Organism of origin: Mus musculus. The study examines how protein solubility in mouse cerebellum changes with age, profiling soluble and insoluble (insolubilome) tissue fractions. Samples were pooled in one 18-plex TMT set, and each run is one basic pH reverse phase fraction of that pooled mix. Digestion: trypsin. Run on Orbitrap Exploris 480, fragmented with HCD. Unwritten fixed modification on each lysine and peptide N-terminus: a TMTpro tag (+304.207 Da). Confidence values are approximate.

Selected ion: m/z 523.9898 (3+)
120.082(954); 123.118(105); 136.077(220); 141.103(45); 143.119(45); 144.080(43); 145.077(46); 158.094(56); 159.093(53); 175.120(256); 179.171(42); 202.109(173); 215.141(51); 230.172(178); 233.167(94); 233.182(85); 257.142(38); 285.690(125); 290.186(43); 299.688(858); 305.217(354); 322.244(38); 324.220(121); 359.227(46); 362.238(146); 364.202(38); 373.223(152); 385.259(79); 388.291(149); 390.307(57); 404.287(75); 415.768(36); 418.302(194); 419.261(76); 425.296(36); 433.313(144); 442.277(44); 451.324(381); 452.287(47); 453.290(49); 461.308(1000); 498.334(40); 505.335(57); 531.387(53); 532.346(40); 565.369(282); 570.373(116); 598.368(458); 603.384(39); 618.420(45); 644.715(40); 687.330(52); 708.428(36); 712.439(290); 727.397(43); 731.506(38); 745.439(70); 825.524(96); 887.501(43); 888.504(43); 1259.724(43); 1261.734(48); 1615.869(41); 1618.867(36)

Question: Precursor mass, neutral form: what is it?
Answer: Result 1568.948 Da; calc: (m/z − 1.00728) × 3.

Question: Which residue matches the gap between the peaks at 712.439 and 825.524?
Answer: gap=113.085; residue=leucine or isoleucine (L/I); residue mass=113.084

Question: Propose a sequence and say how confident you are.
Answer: GVHFIFNK
Match confidence: very strong

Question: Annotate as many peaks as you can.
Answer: 120.082 is imm F | 299.688 is b3++ | 305.217 is whole tag | 362.238 is b1 | 373.223 is b4++ | 433.313 is a2 | 451.324 is y1 | 461.308 is b2 | 565.369 is y2 | 570.373 is a3 | 598.368 is b3 | 712.439 is y3 | 745.439 is b4 | 825.524 is y4

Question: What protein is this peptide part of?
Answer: NADPH oxidase 2 (Cybb, Q61093), residues 560 to 567.

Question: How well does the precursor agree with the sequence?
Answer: A theoretical m/z of 523.9848 puts the error at +9.6 ppm.

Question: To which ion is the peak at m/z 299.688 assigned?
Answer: The peak at m/z 299.688 is b3++: the first 3 residues (GVH), charge 2+.

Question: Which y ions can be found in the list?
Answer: y1, y2, y3 and y4.